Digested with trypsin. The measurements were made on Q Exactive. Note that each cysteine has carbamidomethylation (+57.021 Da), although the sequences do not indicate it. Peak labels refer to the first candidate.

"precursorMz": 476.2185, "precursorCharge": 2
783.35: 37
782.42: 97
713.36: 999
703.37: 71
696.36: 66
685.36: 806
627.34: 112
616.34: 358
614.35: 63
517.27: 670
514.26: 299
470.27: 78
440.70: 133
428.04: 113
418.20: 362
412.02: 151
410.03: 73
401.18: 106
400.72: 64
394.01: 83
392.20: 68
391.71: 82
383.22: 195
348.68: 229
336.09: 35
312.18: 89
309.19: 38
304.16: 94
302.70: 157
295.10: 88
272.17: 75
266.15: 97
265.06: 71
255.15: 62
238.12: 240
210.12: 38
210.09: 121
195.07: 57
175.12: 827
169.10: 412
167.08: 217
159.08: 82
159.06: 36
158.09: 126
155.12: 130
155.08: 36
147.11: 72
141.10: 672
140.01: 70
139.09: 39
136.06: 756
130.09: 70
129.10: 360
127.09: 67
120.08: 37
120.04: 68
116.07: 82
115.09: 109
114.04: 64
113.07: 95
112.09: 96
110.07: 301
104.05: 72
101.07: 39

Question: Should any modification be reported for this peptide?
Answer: Yes, record phosphorylation on S3.

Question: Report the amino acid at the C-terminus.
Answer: Residue: arginine (R).

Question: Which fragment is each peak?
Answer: 112.09 = imm. R-NH3 | 141.10 = a(2) | 158.09 = y(1)-NH3 | 169.10 = b(2) | 175.12 = y(1) | 238.12 = b(3)-H3PO4 | 265.06 = internal PS[Phospho] | 304.16 = y(2) | 336.09 = b(3) | 391.71 = y(7)-H3PO4++ | 401.18 = y(3)-NH3 | 418.20 = y(3) | 440.70 = y(7)++ | 517.27 = y(4) | 616.34 = y(5) | 685.36 = y(6)-H3PO4 | 782.42 = y(7)-H3PO4 | 783.35 = y(6)

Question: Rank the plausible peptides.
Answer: APS[Phospho]VVNER [high]